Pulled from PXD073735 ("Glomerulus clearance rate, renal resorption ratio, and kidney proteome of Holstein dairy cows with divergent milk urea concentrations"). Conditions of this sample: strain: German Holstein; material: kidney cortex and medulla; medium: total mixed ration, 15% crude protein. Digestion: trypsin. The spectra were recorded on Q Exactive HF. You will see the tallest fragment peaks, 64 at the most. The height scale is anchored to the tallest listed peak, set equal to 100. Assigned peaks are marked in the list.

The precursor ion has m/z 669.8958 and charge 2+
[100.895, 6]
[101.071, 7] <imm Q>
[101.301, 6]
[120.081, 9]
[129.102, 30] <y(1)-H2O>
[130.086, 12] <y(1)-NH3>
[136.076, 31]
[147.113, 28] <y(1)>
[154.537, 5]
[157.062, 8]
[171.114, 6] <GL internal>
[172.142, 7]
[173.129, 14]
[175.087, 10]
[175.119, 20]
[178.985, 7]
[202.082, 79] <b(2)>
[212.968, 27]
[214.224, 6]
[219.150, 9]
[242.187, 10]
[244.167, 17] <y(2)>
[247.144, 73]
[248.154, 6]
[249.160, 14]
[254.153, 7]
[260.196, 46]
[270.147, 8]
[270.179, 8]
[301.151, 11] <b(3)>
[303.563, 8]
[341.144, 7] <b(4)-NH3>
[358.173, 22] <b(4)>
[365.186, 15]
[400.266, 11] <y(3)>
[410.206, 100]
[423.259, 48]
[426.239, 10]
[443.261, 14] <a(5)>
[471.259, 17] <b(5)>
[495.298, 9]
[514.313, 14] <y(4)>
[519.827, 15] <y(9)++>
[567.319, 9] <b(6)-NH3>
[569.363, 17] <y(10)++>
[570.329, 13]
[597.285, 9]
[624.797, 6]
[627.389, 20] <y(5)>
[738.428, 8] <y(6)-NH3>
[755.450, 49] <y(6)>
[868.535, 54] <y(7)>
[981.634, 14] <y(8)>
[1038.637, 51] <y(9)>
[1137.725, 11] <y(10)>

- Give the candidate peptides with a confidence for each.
  SNVGLIQLNRPK
Est. probability: 0.99

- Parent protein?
  Enoyl-CoA hydratase, mitochondrial (ECHS1, Q58DM8), residues 45 to 56; it is shared, with other genes numbering 1.

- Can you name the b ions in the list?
  b2, b3, b4 and b5.

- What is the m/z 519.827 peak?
  The ion at m/z 519.827 is y(9)++, corresponding to the last 9 residues (GLIQLNRPK), charge 2+.